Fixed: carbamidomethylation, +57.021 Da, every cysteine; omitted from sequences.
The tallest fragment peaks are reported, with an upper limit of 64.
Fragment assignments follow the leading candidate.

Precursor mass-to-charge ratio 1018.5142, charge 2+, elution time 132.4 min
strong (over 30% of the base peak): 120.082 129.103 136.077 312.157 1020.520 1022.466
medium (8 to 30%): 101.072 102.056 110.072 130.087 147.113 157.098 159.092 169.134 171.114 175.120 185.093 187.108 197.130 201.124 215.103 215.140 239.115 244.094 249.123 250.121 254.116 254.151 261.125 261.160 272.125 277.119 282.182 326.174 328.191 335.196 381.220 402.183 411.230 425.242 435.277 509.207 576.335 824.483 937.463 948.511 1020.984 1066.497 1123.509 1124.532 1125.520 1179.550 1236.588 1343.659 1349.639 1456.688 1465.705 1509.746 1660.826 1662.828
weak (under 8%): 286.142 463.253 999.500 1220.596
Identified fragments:
y(1) +R 175.120
y(9) 1022.466
y(10) +T 1123.509
y(11) +L 1236.588
y(15) 1660.826
b(2) +FE 277.119
a(2) 249.123
E immonium 102.056
F immonium 120.082
Possible peptides:
- FEVPVDLLTPESCISSSR | 90%
Formula: C88H142N22O31S; Error: +10.1 ppm; Backbone bonds with an ion: 6 of 17; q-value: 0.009; Protein match: Mitochondrial intermembrane space cysteine motif-containing protein MIX23 (CAALFM_C600360CA, A0A1D8PPE1); Location: 9-26; Species: Candida albicans

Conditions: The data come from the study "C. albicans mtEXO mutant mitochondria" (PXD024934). The sample derives from Candida albicans. Sample details: material: isolated mitochondria; extract: FASP trypsin digest. Digestion protease: trypsin. Fragmentation was carried out by HCD, with LTQ Orbitrap Elite as the instrument.